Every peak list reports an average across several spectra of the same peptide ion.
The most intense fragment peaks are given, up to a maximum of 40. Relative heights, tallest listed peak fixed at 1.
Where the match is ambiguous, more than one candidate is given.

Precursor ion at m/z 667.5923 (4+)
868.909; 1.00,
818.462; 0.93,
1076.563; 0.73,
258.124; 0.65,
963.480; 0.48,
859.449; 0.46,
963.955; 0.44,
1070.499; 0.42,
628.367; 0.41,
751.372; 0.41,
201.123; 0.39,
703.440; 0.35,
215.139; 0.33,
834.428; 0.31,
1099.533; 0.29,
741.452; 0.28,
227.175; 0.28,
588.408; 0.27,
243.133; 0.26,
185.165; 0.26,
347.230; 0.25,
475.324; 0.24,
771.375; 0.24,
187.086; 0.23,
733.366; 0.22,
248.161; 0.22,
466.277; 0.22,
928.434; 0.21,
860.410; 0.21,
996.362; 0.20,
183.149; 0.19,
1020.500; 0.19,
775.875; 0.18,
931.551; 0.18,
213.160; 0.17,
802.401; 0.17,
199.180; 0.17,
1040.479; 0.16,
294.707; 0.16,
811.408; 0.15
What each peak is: [(248.161, "y2 +TK"), (347.230, "y3 +V"), (475.324, "y4 +K"), (588.408, "y5 +L"), (294.707, "y5 2+"), (703.440, "y6 +D"), (818.462, "y7 +D"), (931.551, "y8 +I"), (466.277, "y8 2+"), (771.375, "y14 2+"), (928.434, "y17 2+ +NAE"), (963.955, "y18 2+ +A"), (1020.500, "y19 2+ +I"), (1099.533, "y21 2+ +SA"), (628.367, "b6"), (741.452, "b7 +I"), (775.875, "b15 2+"), (868.909, "b17 2+ +AD"), (1040.479, "b20 2+ +IDD"), (185.165, "int VL-CO"), (201.123, "int VT"), (213.160, "int VL"), (215.139, "int LE-CO"), (243.133, "int LE")]
Top candidate: KVLESAIANAEHN(+0.98)DGADIDDLKVTK [more likely than not, 80%]; alternatively KVLESAIAN(+0.98)AEHNDGADIDDLKVTK [less likely, 15%]
Positional isomers that this scan does not fully resolve.

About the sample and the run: Origin (species): Escherichia coli. Dissociation method: HCD.